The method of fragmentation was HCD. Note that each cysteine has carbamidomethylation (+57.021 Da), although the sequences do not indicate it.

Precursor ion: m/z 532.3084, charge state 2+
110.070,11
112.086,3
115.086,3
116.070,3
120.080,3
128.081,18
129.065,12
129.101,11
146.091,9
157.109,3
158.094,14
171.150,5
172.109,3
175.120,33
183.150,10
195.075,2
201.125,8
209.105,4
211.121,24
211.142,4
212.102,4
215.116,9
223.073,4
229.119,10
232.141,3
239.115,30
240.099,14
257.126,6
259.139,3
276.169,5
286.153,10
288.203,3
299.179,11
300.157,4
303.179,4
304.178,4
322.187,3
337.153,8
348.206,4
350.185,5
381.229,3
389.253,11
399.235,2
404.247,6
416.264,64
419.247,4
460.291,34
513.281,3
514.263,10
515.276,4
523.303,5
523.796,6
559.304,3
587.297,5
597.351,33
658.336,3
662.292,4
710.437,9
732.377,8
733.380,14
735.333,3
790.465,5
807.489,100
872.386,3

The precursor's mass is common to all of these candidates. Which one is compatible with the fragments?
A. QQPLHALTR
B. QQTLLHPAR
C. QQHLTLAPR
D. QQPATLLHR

A fits best. Matching the b and y ions to the spectrum gives 10 for A, 4 for B, 4 for C and 5 for D.

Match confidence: near certain
Ion assignments:
110.070,Imm-H
112.086,Imm-R-NH3
157.109,y1-H2O
158.094,y1-NH3
175.120,y1
209.105,int HA
239.115,b2-H2O
240.099,b2-NH3
257.126,b2
259.139,y2-NH3
276.169,y2
299.179,y5++
322.187,int LHA
337.153,b3-NH3
348.206,int PLH
389.253,y3
404.247,y7++
460.291,y4
523.303,precursor-H2O++
523.796,precursor-NH3++
587.297,b5-NH3
597.351,y5
658.336,b6-NH3
710.437,y6
790.465,y7-NH3
807.489,y7